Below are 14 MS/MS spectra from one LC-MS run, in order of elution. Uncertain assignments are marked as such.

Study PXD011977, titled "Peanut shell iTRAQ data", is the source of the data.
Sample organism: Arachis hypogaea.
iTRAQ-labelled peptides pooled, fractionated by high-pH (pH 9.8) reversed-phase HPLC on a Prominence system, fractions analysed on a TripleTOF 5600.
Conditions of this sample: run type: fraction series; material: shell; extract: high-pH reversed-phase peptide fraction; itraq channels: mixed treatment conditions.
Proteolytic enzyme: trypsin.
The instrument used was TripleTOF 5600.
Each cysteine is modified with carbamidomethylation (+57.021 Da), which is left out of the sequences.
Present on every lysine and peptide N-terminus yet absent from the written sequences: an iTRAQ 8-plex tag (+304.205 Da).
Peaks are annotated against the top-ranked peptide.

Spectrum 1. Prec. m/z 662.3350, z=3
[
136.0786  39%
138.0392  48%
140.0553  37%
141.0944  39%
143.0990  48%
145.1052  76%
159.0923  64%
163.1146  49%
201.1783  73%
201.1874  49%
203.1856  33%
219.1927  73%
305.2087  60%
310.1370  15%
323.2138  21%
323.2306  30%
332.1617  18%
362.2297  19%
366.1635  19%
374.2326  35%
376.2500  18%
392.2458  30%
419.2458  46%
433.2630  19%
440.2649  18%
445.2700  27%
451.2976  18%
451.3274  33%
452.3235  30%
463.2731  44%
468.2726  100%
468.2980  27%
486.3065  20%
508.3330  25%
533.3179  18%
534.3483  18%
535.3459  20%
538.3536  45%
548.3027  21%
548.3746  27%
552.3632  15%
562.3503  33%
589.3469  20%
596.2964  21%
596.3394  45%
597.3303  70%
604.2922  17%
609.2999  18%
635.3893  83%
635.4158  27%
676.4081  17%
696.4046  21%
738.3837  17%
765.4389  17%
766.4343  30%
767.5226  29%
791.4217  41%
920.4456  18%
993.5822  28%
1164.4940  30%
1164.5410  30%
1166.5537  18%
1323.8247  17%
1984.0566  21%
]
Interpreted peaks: 538.3536: y2, 392.2458: b1, 463.2731: b2, 562.3503: b3, 791.4217: b5, 920.4456: b6, 1164.5410: b8, 445.2700: b2-H2O, 534.3483: a3, 159.0923: imm W
Possible identities:
* SAVNDEEDWPSK (probable, 85%)

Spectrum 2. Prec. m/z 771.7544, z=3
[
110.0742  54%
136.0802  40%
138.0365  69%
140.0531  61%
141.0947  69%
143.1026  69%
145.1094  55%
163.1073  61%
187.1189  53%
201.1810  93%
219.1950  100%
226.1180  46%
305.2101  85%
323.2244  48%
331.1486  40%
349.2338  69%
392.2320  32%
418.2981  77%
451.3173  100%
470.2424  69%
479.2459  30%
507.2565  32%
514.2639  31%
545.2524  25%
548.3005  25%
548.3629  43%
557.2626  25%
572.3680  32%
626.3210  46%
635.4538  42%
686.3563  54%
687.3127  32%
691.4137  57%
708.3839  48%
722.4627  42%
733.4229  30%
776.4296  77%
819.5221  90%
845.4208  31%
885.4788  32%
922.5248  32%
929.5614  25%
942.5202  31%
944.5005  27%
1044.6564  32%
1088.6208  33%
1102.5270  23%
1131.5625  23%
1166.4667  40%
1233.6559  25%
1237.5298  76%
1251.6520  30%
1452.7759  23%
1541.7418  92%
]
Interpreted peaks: no assignments
Possible identities: no reliable match

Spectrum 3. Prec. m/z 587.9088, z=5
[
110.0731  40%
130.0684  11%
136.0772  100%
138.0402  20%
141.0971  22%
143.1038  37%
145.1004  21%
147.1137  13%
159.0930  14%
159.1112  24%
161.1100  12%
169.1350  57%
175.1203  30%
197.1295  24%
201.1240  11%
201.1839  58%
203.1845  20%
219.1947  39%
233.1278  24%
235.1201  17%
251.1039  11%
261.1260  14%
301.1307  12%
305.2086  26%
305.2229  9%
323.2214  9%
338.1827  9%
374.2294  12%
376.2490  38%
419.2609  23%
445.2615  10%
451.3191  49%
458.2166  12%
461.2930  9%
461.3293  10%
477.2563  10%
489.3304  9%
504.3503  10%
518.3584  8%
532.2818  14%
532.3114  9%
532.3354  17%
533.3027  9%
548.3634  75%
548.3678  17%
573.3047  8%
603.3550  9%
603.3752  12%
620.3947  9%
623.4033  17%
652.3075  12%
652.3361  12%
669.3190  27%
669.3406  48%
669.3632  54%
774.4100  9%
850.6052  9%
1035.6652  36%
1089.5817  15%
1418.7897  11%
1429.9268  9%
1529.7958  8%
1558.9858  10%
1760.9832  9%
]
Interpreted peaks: 175.1203: y1, 669.3632: y5, 652.3361: y10++, 376.2490: b1, 489.3304: b2, 461.3293: a2, 548.3678: a3, 136.0772: imm Y, 305.2086: tag ion
Possible identities:
* ALSLAAASSSSSPPTTRYDVFISFR (unlikely, 25%)

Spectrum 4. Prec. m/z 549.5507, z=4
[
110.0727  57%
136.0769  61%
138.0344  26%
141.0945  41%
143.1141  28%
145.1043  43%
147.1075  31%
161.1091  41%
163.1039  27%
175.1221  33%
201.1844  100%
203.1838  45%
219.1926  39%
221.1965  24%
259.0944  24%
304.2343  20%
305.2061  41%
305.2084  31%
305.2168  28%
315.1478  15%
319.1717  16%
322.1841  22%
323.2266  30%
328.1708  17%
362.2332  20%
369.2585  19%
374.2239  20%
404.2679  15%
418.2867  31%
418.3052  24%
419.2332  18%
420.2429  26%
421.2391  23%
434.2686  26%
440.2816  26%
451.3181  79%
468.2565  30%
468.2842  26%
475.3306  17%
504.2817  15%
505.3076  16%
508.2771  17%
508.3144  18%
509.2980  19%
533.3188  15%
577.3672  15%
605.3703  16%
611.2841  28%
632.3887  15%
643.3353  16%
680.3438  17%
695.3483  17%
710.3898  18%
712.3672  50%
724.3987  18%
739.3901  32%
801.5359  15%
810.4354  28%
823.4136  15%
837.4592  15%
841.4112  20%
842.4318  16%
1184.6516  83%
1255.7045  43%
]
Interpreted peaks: 175.1221: y1, 322.1841: y2, 508.2771: y4, 712.3672: y6, 841.4112: y7, 369.2585: b1++, 1184.6516: b6, 1255.7045: b7, 319.1717: y5-H2O++, 695.3483: y6-NH3, 823.4136: y7-H2O, 305.2084: tag ion
Possible identities:
* KGTSSDAVEGFSVFR (likely, 75%)

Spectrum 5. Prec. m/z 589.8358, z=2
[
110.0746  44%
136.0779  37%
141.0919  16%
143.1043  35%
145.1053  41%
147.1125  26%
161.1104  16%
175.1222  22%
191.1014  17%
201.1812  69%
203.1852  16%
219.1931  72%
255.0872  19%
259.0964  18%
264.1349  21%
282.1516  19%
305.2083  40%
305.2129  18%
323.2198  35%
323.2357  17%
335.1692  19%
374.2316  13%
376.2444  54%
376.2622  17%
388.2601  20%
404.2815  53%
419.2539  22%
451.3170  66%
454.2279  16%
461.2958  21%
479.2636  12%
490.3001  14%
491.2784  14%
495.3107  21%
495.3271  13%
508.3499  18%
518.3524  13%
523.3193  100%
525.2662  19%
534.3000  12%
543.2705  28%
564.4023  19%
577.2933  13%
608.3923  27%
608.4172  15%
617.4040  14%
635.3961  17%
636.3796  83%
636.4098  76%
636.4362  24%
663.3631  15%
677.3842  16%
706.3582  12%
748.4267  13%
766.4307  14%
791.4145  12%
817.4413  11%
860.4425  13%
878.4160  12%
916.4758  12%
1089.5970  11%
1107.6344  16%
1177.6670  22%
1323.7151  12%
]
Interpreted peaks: no assignments
Possible identities: no reliable match

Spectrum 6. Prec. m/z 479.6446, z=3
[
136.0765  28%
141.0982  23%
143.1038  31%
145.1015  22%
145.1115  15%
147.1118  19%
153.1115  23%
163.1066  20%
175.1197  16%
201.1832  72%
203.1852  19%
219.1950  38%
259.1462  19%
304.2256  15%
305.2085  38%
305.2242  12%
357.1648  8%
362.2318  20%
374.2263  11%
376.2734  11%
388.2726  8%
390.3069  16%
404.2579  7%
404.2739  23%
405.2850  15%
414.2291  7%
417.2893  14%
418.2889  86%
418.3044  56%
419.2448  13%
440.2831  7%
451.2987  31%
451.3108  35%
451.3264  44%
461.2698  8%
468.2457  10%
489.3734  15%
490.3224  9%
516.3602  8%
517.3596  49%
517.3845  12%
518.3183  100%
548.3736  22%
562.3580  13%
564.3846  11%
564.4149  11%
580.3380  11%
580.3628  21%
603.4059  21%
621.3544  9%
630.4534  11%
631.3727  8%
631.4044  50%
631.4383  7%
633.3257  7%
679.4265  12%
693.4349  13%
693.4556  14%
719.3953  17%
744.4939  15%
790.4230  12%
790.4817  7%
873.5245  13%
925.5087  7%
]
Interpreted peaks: 451.3108: y1, 580.3628: y2, 693.4349: y3, 404.2739: b1, 518.3183: b2, 631.4044: b3, 744.4939: b4, 562.3580: y2-H2O, 451.2987: y5-H2O++, 490.3224: a2, 603.4059: a3, 305.2085: tag ion
Possible identities:
* VNLIIEK (likely, 75%)
* IRGLLEK (unlikely, 10%)
* LVGGLEIK (unlikely, 5%)

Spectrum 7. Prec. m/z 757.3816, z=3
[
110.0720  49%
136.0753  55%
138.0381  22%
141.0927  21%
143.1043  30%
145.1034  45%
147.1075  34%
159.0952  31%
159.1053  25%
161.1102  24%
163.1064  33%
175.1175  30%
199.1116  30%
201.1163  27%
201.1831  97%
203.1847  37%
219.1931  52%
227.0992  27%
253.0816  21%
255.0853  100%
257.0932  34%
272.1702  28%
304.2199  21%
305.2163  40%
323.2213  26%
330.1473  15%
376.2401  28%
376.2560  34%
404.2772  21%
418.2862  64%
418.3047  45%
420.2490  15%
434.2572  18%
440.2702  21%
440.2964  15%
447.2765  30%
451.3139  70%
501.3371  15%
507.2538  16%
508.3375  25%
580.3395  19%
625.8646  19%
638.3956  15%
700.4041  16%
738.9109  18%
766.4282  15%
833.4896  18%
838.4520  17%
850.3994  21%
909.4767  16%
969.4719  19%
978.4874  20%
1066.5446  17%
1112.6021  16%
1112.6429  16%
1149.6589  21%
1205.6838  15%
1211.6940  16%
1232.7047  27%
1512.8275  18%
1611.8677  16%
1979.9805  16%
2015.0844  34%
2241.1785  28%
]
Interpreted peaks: no assignments
Possible identities: unidentified

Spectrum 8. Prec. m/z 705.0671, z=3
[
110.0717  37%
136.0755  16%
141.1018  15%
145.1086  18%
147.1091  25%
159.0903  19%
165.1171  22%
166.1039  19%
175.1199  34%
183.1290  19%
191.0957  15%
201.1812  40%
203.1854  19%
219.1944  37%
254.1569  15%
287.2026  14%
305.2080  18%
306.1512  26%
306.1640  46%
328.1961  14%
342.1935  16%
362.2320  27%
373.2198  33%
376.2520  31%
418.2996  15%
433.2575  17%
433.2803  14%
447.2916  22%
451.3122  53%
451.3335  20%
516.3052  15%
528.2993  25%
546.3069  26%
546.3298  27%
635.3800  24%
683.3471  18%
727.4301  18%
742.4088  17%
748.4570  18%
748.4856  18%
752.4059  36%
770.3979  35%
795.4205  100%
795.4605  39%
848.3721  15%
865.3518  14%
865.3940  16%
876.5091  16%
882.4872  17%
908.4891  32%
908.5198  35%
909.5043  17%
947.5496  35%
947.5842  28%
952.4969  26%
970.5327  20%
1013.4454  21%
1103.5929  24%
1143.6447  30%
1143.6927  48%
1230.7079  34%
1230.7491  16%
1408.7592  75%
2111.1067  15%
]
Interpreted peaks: no assignments
Possible identities: no confident match

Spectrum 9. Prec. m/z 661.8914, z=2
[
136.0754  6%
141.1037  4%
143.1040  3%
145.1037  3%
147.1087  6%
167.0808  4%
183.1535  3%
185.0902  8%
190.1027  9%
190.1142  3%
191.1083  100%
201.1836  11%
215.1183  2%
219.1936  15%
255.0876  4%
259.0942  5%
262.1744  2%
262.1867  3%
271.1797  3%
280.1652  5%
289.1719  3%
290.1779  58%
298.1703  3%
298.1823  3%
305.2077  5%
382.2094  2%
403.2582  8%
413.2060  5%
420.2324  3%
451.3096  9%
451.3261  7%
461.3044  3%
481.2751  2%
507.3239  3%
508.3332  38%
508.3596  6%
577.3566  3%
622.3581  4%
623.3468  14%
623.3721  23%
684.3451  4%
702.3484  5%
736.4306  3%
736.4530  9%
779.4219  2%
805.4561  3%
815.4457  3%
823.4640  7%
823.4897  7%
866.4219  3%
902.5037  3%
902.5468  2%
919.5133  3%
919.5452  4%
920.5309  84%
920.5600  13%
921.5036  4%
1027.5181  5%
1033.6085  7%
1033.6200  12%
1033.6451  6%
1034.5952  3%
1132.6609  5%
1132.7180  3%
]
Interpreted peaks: no assignments
Possible identities: no peptide assigned

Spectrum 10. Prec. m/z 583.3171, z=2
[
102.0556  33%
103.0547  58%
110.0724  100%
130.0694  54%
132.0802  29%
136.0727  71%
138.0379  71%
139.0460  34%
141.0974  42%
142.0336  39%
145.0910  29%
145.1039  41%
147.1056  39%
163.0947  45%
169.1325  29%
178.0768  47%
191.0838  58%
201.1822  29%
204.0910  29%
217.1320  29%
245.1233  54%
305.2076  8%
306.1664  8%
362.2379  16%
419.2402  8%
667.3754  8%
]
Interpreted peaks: no assignments
Possible identities: unknown

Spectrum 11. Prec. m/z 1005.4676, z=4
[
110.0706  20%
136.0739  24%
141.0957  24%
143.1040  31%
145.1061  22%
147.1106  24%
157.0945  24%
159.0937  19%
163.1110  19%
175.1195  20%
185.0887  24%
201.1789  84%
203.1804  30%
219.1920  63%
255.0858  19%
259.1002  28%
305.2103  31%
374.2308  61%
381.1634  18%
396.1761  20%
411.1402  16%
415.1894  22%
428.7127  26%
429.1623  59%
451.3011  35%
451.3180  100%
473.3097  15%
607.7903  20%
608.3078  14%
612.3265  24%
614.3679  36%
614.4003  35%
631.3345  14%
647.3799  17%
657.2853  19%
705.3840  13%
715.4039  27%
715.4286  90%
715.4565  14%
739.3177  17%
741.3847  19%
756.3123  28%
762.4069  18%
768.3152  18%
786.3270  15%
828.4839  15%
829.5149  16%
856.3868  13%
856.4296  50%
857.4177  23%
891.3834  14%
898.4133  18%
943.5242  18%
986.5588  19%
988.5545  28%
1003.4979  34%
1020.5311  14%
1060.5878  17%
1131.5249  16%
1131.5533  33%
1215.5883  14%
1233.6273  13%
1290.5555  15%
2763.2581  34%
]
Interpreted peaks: no assignments
Possible identities: unassigned

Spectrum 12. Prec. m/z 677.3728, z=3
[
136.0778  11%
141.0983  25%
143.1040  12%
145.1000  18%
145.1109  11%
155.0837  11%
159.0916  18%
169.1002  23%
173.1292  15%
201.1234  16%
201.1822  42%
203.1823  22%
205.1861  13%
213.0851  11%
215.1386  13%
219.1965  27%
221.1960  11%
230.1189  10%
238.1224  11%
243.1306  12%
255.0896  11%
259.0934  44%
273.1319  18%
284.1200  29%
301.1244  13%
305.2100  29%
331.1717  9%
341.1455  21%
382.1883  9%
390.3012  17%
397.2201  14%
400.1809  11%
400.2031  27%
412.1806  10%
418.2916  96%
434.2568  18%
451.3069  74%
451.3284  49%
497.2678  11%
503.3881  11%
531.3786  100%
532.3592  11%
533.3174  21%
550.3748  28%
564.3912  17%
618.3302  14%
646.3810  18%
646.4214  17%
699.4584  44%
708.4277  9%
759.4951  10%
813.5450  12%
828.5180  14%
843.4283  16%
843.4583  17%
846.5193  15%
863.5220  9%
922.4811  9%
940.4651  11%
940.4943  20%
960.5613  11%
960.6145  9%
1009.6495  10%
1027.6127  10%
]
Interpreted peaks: 618.3302: y5, 843.4583: y8, 940.4943: y9, 434.2568: b1, 533.3174: b2, 759.4951: b4, 846.5193: b5, 828.5180: b5-H2O, 305.2100: tag ion
Possible identities:
* EVLLSMLPPGAPAQFR (likely, 70%)

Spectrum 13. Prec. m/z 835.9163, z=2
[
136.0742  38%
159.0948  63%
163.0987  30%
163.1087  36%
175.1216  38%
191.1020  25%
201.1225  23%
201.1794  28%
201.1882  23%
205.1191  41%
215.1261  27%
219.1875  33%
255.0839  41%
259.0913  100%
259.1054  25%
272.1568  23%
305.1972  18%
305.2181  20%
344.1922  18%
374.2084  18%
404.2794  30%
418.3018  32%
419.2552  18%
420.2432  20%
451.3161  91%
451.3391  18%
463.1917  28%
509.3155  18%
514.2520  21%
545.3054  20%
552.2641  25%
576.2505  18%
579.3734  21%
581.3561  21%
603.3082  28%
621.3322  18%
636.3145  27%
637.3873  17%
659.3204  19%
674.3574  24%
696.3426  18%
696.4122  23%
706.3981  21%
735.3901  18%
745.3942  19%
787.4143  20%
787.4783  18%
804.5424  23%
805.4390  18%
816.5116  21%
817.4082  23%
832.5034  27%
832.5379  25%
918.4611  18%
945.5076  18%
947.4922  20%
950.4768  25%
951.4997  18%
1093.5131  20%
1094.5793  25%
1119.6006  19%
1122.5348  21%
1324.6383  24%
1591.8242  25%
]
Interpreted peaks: no assignments
Possible identities: unidentified

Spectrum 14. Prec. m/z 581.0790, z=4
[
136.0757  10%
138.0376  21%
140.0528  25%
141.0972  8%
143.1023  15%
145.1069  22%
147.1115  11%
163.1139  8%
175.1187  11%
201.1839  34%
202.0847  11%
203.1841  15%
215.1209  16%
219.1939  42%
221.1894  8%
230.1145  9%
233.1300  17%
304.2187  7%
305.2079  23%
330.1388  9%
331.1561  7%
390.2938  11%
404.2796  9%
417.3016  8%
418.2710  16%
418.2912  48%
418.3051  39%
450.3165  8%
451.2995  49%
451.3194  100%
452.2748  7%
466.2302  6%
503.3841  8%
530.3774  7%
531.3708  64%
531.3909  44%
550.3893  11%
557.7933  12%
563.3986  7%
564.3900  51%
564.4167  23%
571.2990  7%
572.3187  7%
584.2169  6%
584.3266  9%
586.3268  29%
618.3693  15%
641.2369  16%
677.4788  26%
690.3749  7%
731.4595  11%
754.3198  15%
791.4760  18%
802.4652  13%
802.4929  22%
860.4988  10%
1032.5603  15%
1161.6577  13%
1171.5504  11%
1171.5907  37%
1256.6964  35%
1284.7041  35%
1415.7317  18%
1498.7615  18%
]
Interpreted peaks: no assignments
Possible identities: unassigned